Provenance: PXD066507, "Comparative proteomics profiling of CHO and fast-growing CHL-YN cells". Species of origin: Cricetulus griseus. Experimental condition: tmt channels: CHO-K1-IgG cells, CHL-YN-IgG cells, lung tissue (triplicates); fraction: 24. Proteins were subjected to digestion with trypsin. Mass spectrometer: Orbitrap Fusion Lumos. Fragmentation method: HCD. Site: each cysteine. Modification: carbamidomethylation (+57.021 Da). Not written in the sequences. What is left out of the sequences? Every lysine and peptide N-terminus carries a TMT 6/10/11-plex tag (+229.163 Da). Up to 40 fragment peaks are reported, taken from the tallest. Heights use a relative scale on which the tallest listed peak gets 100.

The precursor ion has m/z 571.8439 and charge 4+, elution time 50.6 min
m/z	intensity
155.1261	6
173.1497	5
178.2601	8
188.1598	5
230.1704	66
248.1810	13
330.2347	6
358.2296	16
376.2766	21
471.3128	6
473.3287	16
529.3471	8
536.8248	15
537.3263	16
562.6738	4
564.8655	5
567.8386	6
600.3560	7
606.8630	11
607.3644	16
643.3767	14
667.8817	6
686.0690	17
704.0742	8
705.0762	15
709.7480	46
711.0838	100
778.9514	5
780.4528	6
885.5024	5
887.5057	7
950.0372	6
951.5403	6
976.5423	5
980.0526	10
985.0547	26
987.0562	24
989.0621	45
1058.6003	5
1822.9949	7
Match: QLEKDFNSMKK, probability 90%
Chemical formula: C91[13C]16H178N20[15N]4O27S; Monoisotopic mass: 2283.3432 Da; Error: +1.4 ppm; Cleavages seen: 5 of 10; Protein's organism: Cricetulus griseus; Measured neutral mass: 2283.346 Da; Order not fixed by the main ion series: K4-D5, F6-K10
Assigned peaks:
m/z 376.28: y1
m/z 606.86: y6^2
m/z 358.23: b1
m/z 471.31: b2
m/z 600.36: b3
m/z 536.82: b5^2
m/z 330.23: a1
m/z 230.17: whole tag
m/z 537.33: b5^2 iso1
m/z 607.36: y6^2 iso1